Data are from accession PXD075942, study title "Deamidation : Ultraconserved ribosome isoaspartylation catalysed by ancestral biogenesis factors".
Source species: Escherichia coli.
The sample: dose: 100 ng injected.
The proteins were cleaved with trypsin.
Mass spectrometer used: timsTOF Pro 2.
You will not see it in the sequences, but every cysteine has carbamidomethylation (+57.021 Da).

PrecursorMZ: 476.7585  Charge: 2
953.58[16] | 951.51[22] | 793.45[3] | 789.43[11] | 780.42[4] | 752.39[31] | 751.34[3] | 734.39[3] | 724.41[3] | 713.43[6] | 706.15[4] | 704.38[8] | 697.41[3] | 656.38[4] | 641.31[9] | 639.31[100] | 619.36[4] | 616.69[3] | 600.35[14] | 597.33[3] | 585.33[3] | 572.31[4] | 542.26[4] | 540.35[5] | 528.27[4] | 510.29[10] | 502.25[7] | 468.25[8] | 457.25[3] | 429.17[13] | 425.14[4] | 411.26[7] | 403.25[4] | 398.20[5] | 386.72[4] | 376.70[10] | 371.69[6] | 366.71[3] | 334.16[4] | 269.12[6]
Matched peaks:
  429.17 y(4)
  542.26 y(5) +I
  639.31 y(6) +P
  752.39 y(7) +L
  376.70 y(7)^2
  411.26 b(4)
  734.39 y(7)-18
  468.25 precursor-17^2
Likeliest peptide: TVLPIGESH (0.98)
Modified residues: none | Precursor error: -0.1 ppm | Share of listed intensity explained: 48% | Cleavages seen: 4 of 8